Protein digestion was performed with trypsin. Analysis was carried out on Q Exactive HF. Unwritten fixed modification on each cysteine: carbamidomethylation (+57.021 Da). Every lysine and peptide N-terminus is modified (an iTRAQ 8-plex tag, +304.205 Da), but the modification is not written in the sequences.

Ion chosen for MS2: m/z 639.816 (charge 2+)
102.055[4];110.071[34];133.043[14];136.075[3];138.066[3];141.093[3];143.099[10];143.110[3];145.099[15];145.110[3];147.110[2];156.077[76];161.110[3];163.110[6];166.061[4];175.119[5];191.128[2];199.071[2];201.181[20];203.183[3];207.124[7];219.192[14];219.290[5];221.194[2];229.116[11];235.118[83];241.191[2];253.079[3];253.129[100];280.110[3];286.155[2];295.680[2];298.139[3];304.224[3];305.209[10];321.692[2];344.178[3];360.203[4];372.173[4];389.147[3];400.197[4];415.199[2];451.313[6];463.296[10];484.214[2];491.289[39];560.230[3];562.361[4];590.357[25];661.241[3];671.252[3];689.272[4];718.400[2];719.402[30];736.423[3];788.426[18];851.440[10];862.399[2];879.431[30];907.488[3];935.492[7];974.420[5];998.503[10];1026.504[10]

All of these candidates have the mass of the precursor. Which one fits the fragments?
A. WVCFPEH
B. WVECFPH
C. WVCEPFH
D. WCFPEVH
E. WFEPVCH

B, i.e. WVECFPH. Matched ions (b and y): 4 for A, 10 for B, 6 for C, 2 for D and 2 for E.

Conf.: 0.99
Peak annotations: 253.13 -> y2, 235.12 -> y2-H2O, 156.08 -> y1, 491.29 -> b1, 110.07 -> immonium H, 719.40 -> b3, 879.43 -> b4, 590.36 -> b2, 133.04 -> immonium C(cam), 229.12 -> internal VE, 1026.50 -> b5, 998.50 -> a5, 463.30 -> a1, 851.44 -> a4, 562.36 -> a2, 400.20 -> y3, 689.27 -> y5, 102.06 -> immonium E, 560.23 -> y4, 138.07 -> y1-H2O, 389.15 -> internal VEC, 671.25 -> y5-H2O